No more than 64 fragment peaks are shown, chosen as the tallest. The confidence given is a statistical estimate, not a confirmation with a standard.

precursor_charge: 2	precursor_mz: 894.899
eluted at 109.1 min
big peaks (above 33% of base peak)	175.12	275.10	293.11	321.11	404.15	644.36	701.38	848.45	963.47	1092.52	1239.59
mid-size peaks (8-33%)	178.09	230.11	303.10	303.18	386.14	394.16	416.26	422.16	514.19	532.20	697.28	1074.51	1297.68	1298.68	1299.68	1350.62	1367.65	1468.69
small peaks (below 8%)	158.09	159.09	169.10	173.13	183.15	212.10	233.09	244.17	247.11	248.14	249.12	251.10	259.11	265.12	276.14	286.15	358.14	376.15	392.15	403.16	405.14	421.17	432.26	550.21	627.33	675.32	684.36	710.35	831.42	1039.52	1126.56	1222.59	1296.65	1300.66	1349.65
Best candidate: [Acetyl]-DYTQFEDFGPMLQR
Match confidence: 85%
Other contenders: other (prob. 15%)
Elemental formula: C80H113N19O26S | Calculated monoisotopic mass: 1787.7825 Da | Protein match: Carboxypeptidase (101740973, A0A8R1WLE0) | Species: Bombyx mori | Order not shown by the fragments: D1-Y2, P10-M11
Peak assignments:
a2: 293.11
y10: 1239.59
y7: 848.45
y6: 701.38
y9: 1092.52
y8: 963.47
b3-H2O: 404.15
y1: 175.12
b2: 321.11
y5: 644.36
b2-H2O: 303.10
y2: 303.18
TQ internal: 230.11
y11: 1367.65
b3: 422.16
y11-NH3: 1350.62
y12: 1468.69
b4-H2O: 532.20
y3: 416.26
a3: 394.16
y9-H2O: 1074.51
y6-NH3: 684.36
b4: 550.21
y2-NH3: 286.15
YT-H2O internal: 247.11
y5-NH3: 627.33
y11-H2O++: 675.32
y1-NH3: 158.09
TQ-H2O internal: 212.10
y7-NH3: 831.42
YT internal: 265.12
FED internal: 392.15

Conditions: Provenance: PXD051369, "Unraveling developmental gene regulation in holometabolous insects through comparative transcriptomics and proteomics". Sample from Bombyx mori. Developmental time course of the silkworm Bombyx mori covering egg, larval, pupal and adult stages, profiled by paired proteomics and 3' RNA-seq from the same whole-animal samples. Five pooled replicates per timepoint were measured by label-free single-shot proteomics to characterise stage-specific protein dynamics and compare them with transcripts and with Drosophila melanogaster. Sample details: material: whole animal; time: pupa, day 3 post-pupation; stage: pupa. Protease: trypsin. MS instrument: Orbitrap Exploris 480 | fragmentation: HCD.